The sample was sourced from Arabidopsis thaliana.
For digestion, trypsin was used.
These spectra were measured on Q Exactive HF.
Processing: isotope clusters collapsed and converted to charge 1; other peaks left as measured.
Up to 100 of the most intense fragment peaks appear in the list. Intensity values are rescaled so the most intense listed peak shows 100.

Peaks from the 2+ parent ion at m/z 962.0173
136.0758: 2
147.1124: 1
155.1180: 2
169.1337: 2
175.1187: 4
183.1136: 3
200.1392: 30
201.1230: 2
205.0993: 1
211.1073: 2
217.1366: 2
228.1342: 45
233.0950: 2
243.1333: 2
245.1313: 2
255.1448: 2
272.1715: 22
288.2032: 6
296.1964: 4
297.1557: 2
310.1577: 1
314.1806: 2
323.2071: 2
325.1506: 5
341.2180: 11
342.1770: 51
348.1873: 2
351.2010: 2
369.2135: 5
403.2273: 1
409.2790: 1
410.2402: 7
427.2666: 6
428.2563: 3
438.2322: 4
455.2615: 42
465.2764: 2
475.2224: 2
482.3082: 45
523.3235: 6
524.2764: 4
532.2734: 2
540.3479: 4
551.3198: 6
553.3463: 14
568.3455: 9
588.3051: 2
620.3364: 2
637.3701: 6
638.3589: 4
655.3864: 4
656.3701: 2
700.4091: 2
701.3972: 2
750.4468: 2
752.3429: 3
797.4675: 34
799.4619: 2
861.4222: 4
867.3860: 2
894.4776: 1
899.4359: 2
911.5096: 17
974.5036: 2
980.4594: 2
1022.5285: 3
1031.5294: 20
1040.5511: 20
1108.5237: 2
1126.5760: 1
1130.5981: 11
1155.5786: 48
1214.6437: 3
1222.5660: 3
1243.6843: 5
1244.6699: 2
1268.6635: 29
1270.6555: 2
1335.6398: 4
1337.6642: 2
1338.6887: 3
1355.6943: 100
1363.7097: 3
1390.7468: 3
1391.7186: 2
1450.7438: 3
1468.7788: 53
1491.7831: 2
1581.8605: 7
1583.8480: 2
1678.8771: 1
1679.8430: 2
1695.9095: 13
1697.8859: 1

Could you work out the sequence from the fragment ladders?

The precursor m/z of 962.0173 at charge 2+ translates to a neutral mass of 1922.020 Da.

y series (read from the C-terminus; start 19.018, water plus a proton):
y1 175.1187: +156.1009 = R
y2 272.1715: +97.0528 = P
y4 482.3082: +210.1367 = tentatively L/I + P, order unknown
y5 553.3463: +71.0381 = A
y6 700.4091: +147.0628 = F
y7 797.4675: +97.0584 = P
y8 911.5096: +114.0421 = N
y9 1040.5511: +129.0415 = E
y10 1155.5786: +115.0275 = D
y11 1268.6635: +113.0849 = L/I
y12 1355.6943: +87.0308 = S
y13 1468.7788: +113.0845 = L/I
y14 1581.8605: +113.0817 = L/I
y15 1695.9095: +114.0490 = N
Mass difference, last y ion to MH+: 227.12 = tentatively L/I + N, or Q + V, order unknown

b-ion ladder, read starting at the N-terminus, from a single proton (1.007):
b2 228.1342: +227.1269 = tentatively A + R, or L/I + N, or Q + V, order unknown
b3 342.1770: +114.0428 = N
b4 455.2615: +113.0845 = L/I
b5 568.3455: +113.0840 = L/I
b ion 1126.5760: +558.2305 = a gap that this step does not resolve

Result: [gap 227.1269]NLLSLDENPFA[gap 210.1367]PR, incomplete where a mass is shown. Leu and Ile weigh the same, so both are written L.

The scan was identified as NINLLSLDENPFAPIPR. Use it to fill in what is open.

227.1269: NI, 227.127 by calculation
210.1367: PI, 210.137 by calculation
Whole peptide: calculated 1922.026 Da, measured 1922.020.

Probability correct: 0.99
Peak assignments: y12 at 1355.6943, y13 at 1468.7788, b3 at 342.1770, y10 at 1155.5786, b2 at 228.1342, y4 at 482.3082, b4 at 455.2615, y7 at 797.4675, a2 at 200.1392, y11 at 1268.6635, y2 at 272.1715, y9 at 1040.5511, y8 at 911.5096, y5 at 553.3463, y15 at 1695.9095, int INL at 341.2180, b5 at 568.3455, y14 at 1581.8605, b5-NH3 at 551.3198, b6-H2O at 637.3701, a4 at 427.2666, b3-NH3 at 325.1506, b4-NH3 at 438.2322, a5 at 540.3479, y1 at 175.1187, int LS-H2O at 183.1136, a3 at 314.1806, b2-NH3 at 211.1073, y2-NH3 at 255.1448, b7-H2O at 750.4468, int LS at 201.1230, y6 at 700.4091, y15-NH3 at 1678.8771, b10 at 1126.5760, y8-NH3 at 894.4776